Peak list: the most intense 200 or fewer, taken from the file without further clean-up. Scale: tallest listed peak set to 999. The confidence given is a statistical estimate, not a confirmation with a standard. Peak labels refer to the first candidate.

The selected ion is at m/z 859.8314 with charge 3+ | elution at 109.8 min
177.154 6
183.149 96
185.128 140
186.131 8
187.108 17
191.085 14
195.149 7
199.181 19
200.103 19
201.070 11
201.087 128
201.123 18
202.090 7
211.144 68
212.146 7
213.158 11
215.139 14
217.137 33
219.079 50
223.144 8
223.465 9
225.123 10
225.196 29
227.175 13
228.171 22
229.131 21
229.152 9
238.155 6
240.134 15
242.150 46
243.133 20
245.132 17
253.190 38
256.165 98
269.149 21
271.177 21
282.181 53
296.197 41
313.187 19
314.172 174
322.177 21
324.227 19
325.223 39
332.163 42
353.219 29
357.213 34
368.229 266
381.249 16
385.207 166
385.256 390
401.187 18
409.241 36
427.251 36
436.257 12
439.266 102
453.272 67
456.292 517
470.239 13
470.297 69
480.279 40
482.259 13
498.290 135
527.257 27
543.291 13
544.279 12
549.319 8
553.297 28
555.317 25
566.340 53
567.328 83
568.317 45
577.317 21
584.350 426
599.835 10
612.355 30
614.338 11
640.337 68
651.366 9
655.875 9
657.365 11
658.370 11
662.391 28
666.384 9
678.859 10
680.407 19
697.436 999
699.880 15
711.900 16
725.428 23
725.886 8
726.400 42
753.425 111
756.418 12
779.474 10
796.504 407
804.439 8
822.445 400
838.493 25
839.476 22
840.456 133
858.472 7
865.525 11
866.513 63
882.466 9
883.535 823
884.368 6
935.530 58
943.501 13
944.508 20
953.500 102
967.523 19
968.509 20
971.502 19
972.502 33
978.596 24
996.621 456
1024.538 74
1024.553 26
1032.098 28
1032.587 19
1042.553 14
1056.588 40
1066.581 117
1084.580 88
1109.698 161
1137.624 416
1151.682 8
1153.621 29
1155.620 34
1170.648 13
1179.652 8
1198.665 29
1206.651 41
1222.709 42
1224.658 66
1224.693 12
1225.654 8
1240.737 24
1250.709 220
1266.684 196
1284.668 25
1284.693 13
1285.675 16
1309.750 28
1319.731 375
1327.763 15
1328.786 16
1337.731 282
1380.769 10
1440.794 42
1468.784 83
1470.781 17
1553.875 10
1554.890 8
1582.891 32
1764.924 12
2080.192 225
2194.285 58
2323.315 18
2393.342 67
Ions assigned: 183.149 [int. LP-CO], 185.128 [b2], 186.131 [b2 iso1], 187.108 [int. SV], 191.085 [int. SM-CO], 199.181 [int. LL-CO], 200.103 [int. QA], 201.070 [int. SM-H2O], 201.087 [int. AE], 201.123 [int. LS], 202.090 [int. AE iso1], 211.144 [int. LP], 212.146 [int. LP iso1], 213.158 [int. VL], 215.139 [int. EL-CO], 217.137 [int. ML-CO], 219.079 [int. SM], 225.123 [int. EL-H2O], 227.175 [int. LL], 228.171 [a3], 238.155 [b3-H2O], 242.150 [int. LQ], 243.133 [int. EL], 245.132 [int. ML], 256.165 [b3], 271.177 [y2-NH3], 282.181 [int. API], 313.187 [int. LQA], 314.172 [int. LAE], 332.163 [int. LSM], 357.213 [a4], 368.229 [y3-NH3], 385.207 [b4], 385.256 [y3], 427.251 [int. LAEL], 439.266 [y4-NH3], 456.292 [y4], 470.239 [int. PSRE], 470.297 [a5], 480.279 [b5-H2O], 498.290 [b5], 527.257 [int. PSREG], 567.328 [y5-NH3], 584.350 [y5], 612.355 [y11-NH3^2+], 640.337 [int. PSREGL], 655.875 [y12-NH3^2+], 680.407 [y6-NH3], 697.436 [y6], 725.886 [b14-H2O^2+], 779.474 [y7-NH3], 796.504 [y7], 865.525 [y8-H2O], 866.513 [y8-NH3], 883.535 [y8], 967.523 [b9], 996.621 [y9], 1024.538 [b10], 1109.698 [y10], 1137.624 [b11], 1222.709 [a12], 1240.737 [y11], 1250.709 [b12], 1309.750 [a13], 1319.731 [b13-H2O], 1327.763 [y12], 1337.731 [b13], 1440.794 [a14], 1468.784 [b14], 2080.192 [y19], 2393.342 [y22]
Peptide: ALAELPSREGLLSMLLSVLQAPIR
Assignment confidence: confident, 99%
Mods: none
Elemental formula: C115H201N31O33S
Calculated monoisotopic mass: 2576.4724 Da
Error: -0.0 ppm
Share of listed intensity explained: 74%
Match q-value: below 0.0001

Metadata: Taxonomy: Priestia megaterium NBRC 15308 = ATCC 14581. Experimental condition: strain: NBRC 15308 (ATCC 14581). Enzymatic digestion was performed using trypsin. Data were collected on Q Exactive.